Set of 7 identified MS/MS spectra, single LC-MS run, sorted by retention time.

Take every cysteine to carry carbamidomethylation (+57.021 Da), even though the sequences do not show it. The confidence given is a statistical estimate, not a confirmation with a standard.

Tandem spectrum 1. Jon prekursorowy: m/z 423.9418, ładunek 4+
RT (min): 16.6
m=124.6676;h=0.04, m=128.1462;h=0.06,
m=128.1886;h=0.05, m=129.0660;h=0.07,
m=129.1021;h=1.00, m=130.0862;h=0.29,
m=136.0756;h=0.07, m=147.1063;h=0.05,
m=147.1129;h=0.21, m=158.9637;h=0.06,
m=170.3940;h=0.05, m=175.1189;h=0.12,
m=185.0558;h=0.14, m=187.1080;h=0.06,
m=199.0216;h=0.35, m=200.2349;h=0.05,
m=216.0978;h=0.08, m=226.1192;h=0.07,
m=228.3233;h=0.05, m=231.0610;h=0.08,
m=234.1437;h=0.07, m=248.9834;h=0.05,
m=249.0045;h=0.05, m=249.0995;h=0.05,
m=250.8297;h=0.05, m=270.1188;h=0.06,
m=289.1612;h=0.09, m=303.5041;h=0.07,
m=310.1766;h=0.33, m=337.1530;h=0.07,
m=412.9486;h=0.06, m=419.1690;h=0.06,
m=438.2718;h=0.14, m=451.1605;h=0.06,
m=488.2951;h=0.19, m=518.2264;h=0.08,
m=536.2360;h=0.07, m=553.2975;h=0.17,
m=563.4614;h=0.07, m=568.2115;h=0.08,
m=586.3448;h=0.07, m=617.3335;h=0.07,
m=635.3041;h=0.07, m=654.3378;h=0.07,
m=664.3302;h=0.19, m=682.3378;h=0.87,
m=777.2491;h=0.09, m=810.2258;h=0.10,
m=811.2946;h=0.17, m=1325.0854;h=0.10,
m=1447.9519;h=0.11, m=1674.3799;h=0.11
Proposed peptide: TNEHSNNDVEDKYK (confidence 90%)
Bonds covered: 6 of 13 | From protein: Putative scythe/bat3 (A0A3Q0KKY7) | Residues: 1316-1329 | Protein's organism: Schistosoma mansoni
Fragment assignments: y1-H2O at 129.1021 | y1-NH3 at 130.0862 | Imm-Y at 136.0756 | y1 at 147.1129 | b2 at 216.0978 | y2 at 310.1766 | y3 at 438.2718 | EDKY internal at 536.2360 | y4 at 553.2975 | y5-H2O at 664.3302 | y5 at 682.3378

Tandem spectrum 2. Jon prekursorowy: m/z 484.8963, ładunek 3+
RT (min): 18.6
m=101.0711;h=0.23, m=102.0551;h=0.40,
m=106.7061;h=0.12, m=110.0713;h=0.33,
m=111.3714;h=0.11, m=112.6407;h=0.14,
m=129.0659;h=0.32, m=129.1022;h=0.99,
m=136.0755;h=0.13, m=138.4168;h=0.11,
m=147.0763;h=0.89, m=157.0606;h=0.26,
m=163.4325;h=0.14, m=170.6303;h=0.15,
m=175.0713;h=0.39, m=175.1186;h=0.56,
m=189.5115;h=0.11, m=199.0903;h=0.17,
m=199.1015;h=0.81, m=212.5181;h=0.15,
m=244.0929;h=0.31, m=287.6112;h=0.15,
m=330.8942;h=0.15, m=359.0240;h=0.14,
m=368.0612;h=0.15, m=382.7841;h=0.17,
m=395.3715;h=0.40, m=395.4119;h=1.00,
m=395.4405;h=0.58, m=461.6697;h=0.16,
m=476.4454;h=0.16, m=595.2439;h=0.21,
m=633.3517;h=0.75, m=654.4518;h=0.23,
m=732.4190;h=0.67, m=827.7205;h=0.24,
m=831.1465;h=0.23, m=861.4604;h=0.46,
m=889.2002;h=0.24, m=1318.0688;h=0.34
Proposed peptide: SSSSDQEVCAVKR (confidence 90%)
Bonds covered: 5 of 12 | From protein: Protein-tyrosine-phosphatase (A0A3Q0KEX7) | Residues: 290-302 | Protein's organism: Schistosoma mansoni
Fragment assignments: Imm-Q at 101.0711 | Imm-E at 102.0551 | a2 at 147.0763 | b2-H2O at 157.0606 | b2 at 175.0713 | y1 at 175.1186 | b3-H2O at 244.0929 | y5 at 633.3517 | y6 at 732.4190 | y7 at 861.4604

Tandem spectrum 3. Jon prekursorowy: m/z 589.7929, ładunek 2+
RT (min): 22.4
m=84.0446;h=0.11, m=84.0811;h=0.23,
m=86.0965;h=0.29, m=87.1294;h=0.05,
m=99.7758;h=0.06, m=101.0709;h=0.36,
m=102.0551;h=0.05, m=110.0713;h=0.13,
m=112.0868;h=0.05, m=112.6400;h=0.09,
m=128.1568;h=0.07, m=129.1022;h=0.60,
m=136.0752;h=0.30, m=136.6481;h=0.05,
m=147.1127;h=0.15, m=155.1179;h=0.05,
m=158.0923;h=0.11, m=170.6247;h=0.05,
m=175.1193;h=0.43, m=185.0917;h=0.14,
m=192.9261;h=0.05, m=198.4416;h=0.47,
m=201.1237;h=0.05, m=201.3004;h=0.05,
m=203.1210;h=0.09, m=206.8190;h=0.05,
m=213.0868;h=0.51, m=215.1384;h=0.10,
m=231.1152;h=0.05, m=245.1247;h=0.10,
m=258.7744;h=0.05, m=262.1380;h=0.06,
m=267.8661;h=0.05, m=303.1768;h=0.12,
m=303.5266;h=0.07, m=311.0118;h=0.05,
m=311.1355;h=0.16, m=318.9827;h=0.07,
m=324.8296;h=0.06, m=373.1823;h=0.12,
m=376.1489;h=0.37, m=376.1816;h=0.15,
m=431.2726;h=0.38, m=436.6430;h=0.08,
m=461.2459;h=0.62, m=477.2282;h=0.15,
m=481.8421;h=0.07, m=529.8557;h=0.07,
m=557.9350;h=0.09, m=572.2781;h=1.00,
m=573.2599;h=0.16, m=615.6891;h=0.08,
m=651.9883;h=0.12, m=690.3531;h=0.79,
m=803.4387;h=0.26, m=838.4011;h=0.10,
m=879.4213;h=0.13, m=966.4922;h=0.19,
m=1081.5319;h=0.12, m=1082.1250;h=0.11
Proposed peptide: PDYLGSDQRK (confidence 99%)
Bonds covered: 6 of 9 | From protein: 26S proteasome regulatory subunit 7 (G4V969) | Residues: 2-11 | Protein's organism: Schistosoma mansoni
Fragment assignments: Imm-Q-NH3 at 84.0446 | Imm-K-NH3 at 84.0811 | Imm-L/I at 86.0965 | Imm-Q at 101.0709 | Imm-R-NH3 at 112.0868 | y1-H2O at 129.1022 | Imm-Y at 136.0752 | y1 at 147.1127 | a2 at 185.0917 | b2 at 213.0868 | b3 at 376.1489 | y3 at 431.2726 | y6 at 690.3531 | y7 at 803.4387 | y8 at 966.4922 | y9 at 1081.5319

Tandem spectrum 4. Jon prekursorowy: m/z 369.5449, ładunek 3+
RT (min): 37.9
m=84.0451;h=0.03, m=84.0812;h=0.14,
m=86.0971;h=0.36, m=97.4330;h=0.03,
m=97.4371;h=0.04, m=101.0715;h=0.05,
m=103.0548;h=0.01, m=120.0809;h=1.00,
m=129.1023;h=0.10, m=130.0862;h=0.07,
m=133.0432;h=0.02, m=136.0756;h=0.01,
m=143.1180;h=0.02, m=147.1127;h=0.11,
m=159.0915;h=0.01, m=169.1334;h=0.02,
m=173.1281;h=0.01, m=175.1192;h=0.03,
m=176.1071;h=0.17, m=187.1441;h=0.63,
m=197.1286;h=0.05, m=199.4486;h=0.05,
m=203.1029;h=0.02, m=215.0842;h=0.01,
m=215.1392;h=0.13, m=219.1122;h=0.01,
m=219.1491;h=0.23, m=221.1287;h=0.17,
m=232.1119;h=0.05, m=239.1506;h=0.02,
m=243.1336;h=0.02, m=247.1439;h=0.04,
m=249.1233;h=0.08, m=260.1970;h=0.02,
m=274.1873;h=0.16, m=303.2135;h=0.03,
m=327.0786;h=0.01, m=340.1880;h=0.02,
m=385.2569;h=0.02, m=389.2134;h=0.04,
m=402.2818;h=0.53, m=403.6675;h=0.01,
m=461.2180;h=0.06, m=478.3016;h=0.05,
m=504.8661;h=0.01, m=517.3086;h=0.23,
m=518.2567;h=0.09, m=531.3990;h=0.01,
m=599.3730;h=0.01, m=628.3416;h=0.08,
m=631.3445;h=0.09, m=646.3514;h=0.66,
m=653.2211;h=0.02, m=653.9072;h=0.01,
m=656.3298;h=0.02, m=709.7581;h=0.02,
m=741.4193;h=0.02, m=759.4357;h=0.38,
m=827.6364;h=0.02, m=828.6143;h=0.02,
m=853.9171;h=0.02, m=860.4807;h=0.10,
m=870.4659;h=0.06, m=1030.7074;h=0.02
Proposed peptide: VFTLEDVRK (confidence 99%)
Bonds covered: 7 of 8
Fragment assignments: Imm-E-H2O at 84.0451 | Imm-K-NH3 at 84.0812 | Imm-L/I at 86.0971 | Imm-F at 120.0809 | y1-H2O at 129.1023 | y1-NH3 at 130.0862 | y1 at 147.1127 | TL-CO internal at 187.1441 | TL-H2O internal at 197.1286 | TL internal at 215.1392 | a2 at 219.1491 | FT-CO internal at 221.1287 | LE internal at 243.1336 | b2 at 247.1439 | FT internal at 249.1233 | y2 at 303.2135 | y3-NH3 at 385.2569 | y3 at 402.2818 | y4 at 517.3086 | y5-H2O at 628.3416 | y5 at 646.3514 | y6-H2O at 741.4193 | y6 at 759.4357 | y7 at 860.4807

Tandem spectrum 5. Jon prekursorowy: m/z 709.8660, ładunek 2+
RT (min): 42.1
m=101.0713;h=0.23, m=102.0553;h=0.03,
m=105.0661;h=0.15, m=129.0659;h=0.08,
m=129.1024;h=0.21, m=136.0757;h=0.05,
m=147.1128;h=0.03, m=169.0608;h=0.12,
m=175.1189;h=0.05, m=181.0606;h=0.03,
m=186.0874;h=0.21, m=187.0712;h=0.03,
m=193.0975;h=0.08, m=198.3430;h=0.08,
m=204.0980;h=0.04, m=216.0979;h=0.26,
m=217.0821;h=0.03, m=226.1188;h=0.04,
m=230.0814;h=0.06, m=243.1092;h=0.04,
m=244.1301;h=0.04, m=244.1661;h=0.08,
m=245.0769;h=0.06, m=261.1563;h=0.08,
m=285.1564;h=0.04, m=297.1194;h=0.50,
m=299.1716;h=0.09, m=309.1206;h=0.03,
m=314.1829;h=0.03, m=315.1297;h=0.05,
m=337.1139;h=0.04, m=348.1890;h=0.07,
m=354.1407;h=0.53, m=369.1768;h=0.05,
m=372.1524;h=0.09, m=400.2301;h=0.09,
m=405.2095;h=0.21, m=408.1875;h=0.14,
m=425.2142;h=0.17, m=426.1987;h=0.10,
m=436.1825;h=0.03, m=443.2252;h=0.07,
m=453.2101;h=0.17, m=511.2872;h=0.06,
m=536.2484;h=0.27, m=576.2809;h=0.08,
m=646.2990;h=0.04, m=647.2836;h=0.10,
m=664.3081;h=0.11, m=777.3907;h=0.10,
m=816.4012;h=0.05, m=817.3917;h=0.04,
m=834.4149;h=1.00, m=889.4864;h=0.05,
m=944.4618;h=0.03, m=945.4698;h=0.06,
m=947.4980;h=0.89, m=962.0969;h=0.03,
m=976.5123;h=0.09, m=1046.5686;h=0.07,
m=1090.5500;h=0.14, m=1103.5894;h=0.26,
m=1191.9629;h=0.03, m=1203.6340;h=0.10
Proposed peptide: EGQGVIGLQMGSNK selected as M+1 (confidence 90%)
Bonds covered: 12 of 13
Fragment assignments: Imm-Q at 101.0713 | a1 at 102.0553 | y1-H2O at 129.1024 | y1 at 147.1128 | b2-H2O at 169.0608 | GQ internal at 186.0874 | b2 at 187.0712 | GQG internal at 243.1092 | y2-NH3 at 244.1301 | y2 at 261.1563 | QGV internal at 285.1564 | b3-H2O at 297.1194 | GLQ internal at 299.1716 | b3 at 315.1297 | y3 at 348.1890 | b4-H2O at 354.1407 | b4 at 372.1524 | y4 at 405.2095 | b5-H2O at 453.2101 | y5 at 536.2484 | y6-H2O at 646.2990 | y6-NH3 at 647.2836 | y6 at 664.3081 | y7 at 777.3907 | y8-H2O at 816.4012 | y8-NH3 at 817.3917 | y8 at 834.4149 | y9 at 947.4980 | y10 at 1046.5686 | y11 at 1103.5894

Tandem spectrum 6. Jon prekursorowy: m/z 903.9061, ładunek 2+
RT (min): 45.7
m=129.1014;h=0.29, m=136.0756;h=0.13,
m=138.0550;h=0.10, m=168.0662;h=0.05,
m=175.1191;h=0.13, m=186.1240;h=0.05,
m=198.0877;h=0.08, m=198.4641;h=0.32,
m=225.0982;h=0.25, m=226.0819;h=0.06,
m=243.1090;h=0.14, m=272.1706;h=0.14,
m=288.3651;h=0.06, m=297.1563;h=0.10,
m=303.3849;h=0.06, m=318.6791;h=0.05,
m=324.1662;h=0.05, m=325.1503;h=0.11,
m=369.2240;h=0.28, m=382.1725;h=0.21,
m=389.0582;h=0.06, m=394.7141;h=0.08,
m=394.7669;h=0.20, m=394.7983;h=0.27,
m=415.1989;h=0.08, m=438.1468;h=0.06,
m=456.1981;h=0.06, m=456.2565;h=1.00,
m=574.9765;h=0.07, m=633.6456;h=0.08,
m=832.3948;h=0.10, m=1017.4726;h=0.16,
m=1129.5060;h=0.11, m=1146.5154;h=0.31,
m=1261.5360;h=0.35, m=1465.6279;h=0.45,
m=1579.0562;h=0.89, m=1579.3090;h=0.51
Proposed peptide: QNVGFDEANNFDSPPR (confidence 99%)
Bonds covered: 10 of 15 | From protein: RNA helicase (G4V825) | Residues: 1134-1149 | Protein's organism: Schistosoma mansoni
Fragment assignments: y1 at 175.1191 | b2-H2O at 225.0982 | b2-NH3 at 226.0819 | b2 at 243.1090 | y2 at 272.1706 | b3-H2O at 324.1662 | b3-NH3 at 325.1503 | y3 at 369.2240 | b4-NH3 at 382.1725 | y4 at 456.2565 | y7 at 832.3948 | y9 at 1017.4726 | y10 at 1146.5154 | y11 at 1261.5360 | y13 at 1465.6279

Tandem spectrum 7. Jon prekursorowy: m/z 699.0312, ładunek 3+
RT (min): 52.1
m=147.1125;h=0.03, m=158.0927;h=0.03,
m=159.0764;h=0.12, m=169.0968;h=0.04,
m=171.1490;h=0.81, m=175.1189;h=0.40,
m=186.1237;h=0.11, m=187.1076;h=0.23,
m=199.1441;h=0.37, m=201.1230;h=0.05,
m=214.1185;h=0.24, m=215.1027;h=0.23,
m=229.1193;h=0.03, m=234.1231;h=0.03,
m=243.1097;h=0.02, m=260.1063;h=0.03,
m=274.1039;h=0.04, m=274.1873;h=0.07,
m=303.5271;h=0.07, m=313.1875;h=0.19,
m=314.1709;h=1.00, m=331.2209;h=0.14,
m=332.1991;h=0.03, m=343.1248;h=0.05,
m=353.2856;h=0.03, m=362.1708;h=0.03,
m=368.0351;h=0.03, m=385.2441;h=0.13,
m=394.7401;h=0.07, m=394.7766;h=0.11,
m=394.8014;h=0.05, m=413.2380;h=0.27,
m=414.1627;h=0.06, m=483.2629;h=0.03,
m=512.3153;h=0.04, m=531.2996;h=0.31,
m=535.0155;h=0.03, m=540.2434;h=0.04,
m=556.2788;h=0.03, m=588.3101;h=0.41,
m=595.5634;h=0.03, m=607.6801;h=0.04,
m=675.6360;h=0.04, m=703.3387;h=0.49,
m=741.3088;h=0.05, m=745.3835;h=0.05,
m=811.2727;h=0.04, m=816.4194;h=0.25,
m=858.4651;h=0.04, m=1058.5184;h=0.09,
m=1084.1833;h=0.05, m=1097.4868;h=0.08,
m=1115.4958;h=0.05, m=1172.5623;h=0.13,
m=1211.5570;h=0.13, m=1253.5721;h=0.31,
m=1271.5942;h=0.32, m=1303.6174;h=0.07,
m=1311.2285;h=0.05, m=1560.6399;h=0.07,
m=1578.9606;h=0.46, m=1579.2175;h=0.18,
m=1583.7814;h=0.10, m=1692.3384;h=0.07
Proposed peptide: VVDVVVNVPTYYTDAERR (confidence 90%)
Bonds covered: 8 of 17
Fragment assignments: y1-NH3 at 158.0927 | a2 at 171.1490 | y1 at 175.1189 | VN-CO internal at 186.1237 | VD-CO internal at 187.1076 | b2 at 199.1441 | VN internal at 214.1185 | VD internal at 215.1027 | VVN internal at 313.1875 | b3 at 314.1709 | y2 at 331.2209 | PTY internal at 362.1708 | a4 at 385.2441 | b4 at 413.2380 | y4 at 531.2996 | PTYYTD internal at 741.3088 | y10 at 1271.5942 | y13 at 1583.7814

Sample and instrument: The sample is from Schistosoma mansoni. Experimental condition: material: esophageal fragment; time: adult, 45 days after mouse infection. Digest: trypsin.